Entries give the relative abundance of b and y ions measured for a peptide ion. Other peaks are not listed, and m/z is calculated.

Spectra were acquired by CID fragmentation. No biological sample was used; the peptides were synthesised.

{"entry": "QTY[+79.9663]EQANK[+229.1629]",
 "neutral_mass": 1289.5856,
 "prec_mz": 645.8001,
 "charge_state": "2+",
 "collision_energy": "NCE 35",
 "ms2": [[230.11, 14, "b2+"], [345.21, 4, "y4++"], [376.28, 69, "y1+"], [473.14, 18, "b3+"], [490.32, 100, "y2+"], [531.25, 13, "y6++"], [561.36, 78, "y3+"], [581.77, 49, "y7++"], [602.19, 37, "b4+"], [689.41, 27, "y4+"], [730.24, 7, "b5+"], [801.28, 11, "b6+"], [818.46, 16, "y5+"], [915.32, 8, "b7+"], [1061.49, 8, "y6+"]]}

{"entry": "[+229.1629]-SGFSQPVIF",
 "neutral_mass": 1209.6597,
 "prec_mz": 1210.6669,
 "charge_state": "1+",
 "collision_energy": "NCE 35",
 "ms2": [[374.22, 2, "b2+"], [475.29, 1, "y4+"], [521.29, 9, "b3+"], [608.32, 11, "b4+"], [690.38, 3, "y6+"], [736.38, 76, "b5+"], [833.44, 7, "b6+"], [932.50, 60, "b7+"], [1045.59, 100, "b8+"]]}

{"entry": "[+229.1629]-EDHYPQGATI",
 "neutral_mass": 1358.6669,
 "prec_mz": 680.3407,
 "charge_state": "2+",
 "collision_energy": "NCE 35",
 "ms2": [[233.15, 1, "y2+"], [359.21, 2, "b1+"], [436.21, 2, "b5++"], [474.24, 10, "b2+"], [489.27, 2, "y5+"], [500.24, 27, "b6++"], [528.75, 40, "b7++"], [564.27, 95, "b8++"], [586.32, 63, "y6+"], [611.30, 26, "b3+"], [614.79, 30, "b9++"], [749.38, 12, "y7+"], [774.36, 100, "b4+"], [871.41, 2, "b5+"], [886.44, 3, "y8+"], [999.47, 5, "b6+"], [1001.47, 1, "y9+"], [1056.49, 1, "b7+"], [1127.53, 3, "b8+"]]}

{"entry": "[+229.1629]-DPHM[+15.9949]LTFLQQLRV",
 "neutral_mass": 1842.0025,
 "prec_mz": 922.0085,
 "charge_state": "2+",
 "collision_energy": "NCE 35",
 "ms2": [[345.20, 100, "b1+"], [387.27, 2, "y3+"], [515.33, 8, "y4+"], [544.28, 2, "b7++"], [559.34, 2, "y9++"], [579.31, 10, "b3+"], [600.82, 5, "b8++"], [632.86, 1, "y10++"], [643.39, 12, "y5+"], [664.85, 8, "b9++"], [701.39, 11, "y11++"], [726.34, 9, "b4+"], [749.91, 38, "y12++"], [756.47, 14, "y6+"], [785.42, 10, "b11++"], [839.43, 20, "b5+"], [863.47, 95, "b12++"], [903.54, 38, "y7+"], [940.48, 2, "b6+"], [1004.59, 24, "y8+"], [1087.54, 6, "b7+"], [1117.67, 22, "y9+"], [1200.63, 25, "b8+"], [1264.71, 14, "y10+"], [1328.69, 4, "b9+"], [1401.77, 4, "y11+"], [1456.75, 2, "b10+"], [1498.82, 62, "y12+"], [1569.83, 4, "b11+"]]}

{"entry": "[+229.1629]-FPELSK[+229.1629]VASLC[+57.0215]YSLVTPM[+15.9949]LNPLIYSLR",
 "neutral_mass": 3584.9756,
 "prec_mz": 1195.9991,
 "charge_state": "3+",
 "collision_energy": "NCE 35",
 "ms2": [[377.24, 5, "b1+"], [538.30, 9, "y4+"], [580.86, 3, "b6++"], [603.33, 3, "b3+"], [630.39, 5, "b7++"], [651.38, 3, "y5+"], [665.91, 6, "b8++"], [666.87, 8, "y11++"], [709.43, 6, "b9++"], [716.42, 2, "b4+"], [717.39, 5, "y12++"], [765.97, 8, "b10++"], [766.93, 2, "y13++"], [845.98, 14, "b11++"], [861.52, 22, "y7+"], [927.52, 22, "b12++"], [971.03, 31, "b13++"], [975.56, 11, "y8+"], [1027.57, 44, "b14++"], [1028.53, 31, "y17++"], [1077.11, 98, "b15++"], [1085.08, 3, "y18++"], [1088.65, 8, "y9+"], [1127.63, 100, "b16++"], [1128.59, 61, "y19++"], [1160.71, 19, "b6+"], [1164.11, 31, "y20++"], [1176.16, 8, "b17++"], [1235.68, 3, "y10+"], [1249.68, 6, "b18++"], [1259.78, 5, "b7+"], [1306.22, 8, "b19++"], [1330.81, 6, "b8+"], [1332.73, 91, "y11+"], [1363.24, 14, "b20++"], [1411.77, 3, "b21++"], [1417.85, 3, "b9+"], [1433.78, 67, "y12+"], [1435.79, 8, "y23++"], [1468.31, 6, "b22++"], [1492.33, 6, "y24++"], [1524.85, 23, "b23++"], [1530.93, 5, "b10+"], [1532.85, 28, "y13+"], [1605.38, 36, "y26++"], [1606.38, 17, "b24++"], [1645.93, 8, "y14+"], [1649.90, 2, "b25++"], [1706.44, 3, "b26++"], [1732.97, 8, "y15+"], [1854.02, 2, "b12+"], [1896.03, 3, "y16+"], [1941.06, 2, "b13+"]]}

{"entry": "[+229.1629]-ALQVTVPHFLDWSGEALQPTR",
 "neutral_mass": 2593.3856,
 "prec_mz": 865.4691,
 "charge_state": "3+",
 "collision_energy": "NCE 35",
 "ms2": [[301.21, 12, "b1+"], [343.20, 12, "y6++"], [373.22, 33, "y3+"], [414.29, 8, "b2+"], [436.24, 2, "y8++"], [501.28, 14, "y4+"], [538.33, 52, "b8++"], [542.35, 17, "b3+"], [572.79, 5, "y10++"], [611.86, 53, "b9++"], [614.36, 20, "y5+"], [630.30, 1, "y11++"], [641.42, 19, "b4+"], [668.40, 29, "b10++"], [685.40, 27, "y6+"], [686.85, 7, "y12++"], [725.92, 62, "b11++"], [742.47, 42, "b5+"], [760.38, 16, "y13++"], [814.44, 30, "y7+"], [818.96, 40, "b12++"], [828.91, 93, "y14++"], [841.53, 100, "b6+"], [871.46, 17, "y8+"], [877.44, 31, "y15++"], [890.98, 9, "b14++"], [926.97, 19, "y16++"], [938.59, 7, "b7+"], [955.50, 38, "b15++"], [958.50, 37, "y9+"], [977.49, 13, "y17++"], [991.02, 30, "b16++"], [1027.03, 17, "y18++"], [1047.56, 35, "b17++"], [1075.65, 15, "b8+"], [1111.59, 59, "b18++"], [1144.57, 38, "y10+"], [1147.60, 13, "y20++"], [1210.64, 22, "b20++"], [1259.60, 37, "y11+"], [1372.69, 28, "y12+"], [1519.75, 14, "y13+"], [1636.90, 1, "b12+"], [1723.94, 1, "b13+"], [1753.87, 6, "y15+"]]}

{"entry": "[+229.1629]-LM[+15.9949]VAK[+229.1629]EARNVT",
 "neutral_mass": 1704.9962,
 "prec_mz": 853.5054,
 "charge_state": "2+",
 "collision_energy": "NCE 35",
 "ms2": [[343.25, 16, "b1+"], [489.28, 8, "y4+"], [490.29, 8, "b2+"], [509.33, 1, "b5++"], [523.81, 2, "y7++"], [559.33, 3, "y8++"], [560.32, 80, "y5+"], [573.85, 2, "b6++"], [589.36, 5, "b3+"], [608.86, 5, "y9++"], [609.37, 5, "b7++"], [660.40, 7, "b4+"], [682.38, 8, "y10++"], [687.42, 26, "b8++"], [689.36, 10, "y6+"], [744.44, 58, "b9++"], [793.98, 100, "b10++"], [1017.65, 5, "b5+"], [1046.62, 12, "y7+"], [1117.65, 18, "y8+"], [1146.70, 46, "b6+"], [1216.72, 17, "y9+"], [1217.73, 11, "b7+"], [1363.76, 11, "y10+"], [1487.88, 12, "b9+"]]}

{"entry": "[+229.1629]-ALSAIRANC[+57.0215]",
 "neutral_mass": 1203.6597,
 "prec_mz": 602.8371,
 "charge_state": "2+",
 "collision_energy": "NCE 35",
 "ms2": [[179.05, 4, "y1+"], [293.09, 9, "y2+"], [301.21, 60, "b1+"], [364.13, 4, "y3+"], [414.29, 42, "b2+"], [421.28, 60, "b6++"], [456.80, 14, "b7++"], [501.32, 27, "b3+"], [513.82, 100, "b8++"], [520.23, 13, "y4+"], [572.36, 82, "b4+"], [633.31, 12, "y5+"], [685.44, 55, "b5+"], [704.35, 23, "y6+"], [791.38, 72, "y7+"], [841.55, 4, "b6+"], [904.47, 74, "y8+"], [912.58, 4, "b7+"], [1026.63, 4, "b8+"]]}

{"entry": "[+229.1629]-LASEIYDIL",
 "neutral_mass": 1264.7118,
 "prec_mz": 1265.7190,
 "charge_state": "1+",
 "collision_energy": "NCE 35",
 "ms2": [[414.29, 3, "b2+"], [501.32, 3, "b3+"], [630.37, 18, "b4+"], [743.45, 21, "b5+"], [906.51, 15, "b6+"], [1021.54, 100, "b7+"], [1134.62, 65, "b8+"]]}

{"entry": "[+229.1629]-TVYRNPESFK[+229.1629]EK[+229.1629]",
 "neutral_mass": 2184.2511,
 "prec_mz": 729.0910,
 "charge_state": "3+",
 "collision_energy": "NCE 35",
 "ms2": [[331.22, 18, "b1+"], [375.23, 21, "b4++"], [376.28, 58, "y1+"], [430.29, 19, "b2+"], [431.79, 11, "y3++"], [432.25, 33, "b5++"], [480.78, 1, "b6++"], [505.32, 37, "y2+"], [545.30, 58, "b7++"], [548.84, 75, "y5++"], [588.81, 10, "b8++"], [593.35, 21, "b3+"], [613.36, 4, "y6++"], [661.89, 48, "y7++"], [662.35, 38, "b9++"], [718.91, 36, "y8++"], [749.45, 18, "b4+"], [796.96, 5, "y9++"], [840.98, 21, "b10++"], [862.58, 12, "y3+"], [863.49, 27, "b5+"], [878.49, 21, "y10++"], [905.50, 100, "b11++"], [928.03, 30, "y11++"], [960.55, 4, "b6+"], [1009.64, 14, "y4+"], [1089.59, 37, "b7+"], [1096.68, 36, "y5+"], [1176.62, 4, "b8+"], [1225.72, 3, "y6+"], [1322.77, 26, "y7+"], [1323.69, 21, "b9+"], [1436.81, 4, "y8+"], [1855.05, 3, "y11+"]]}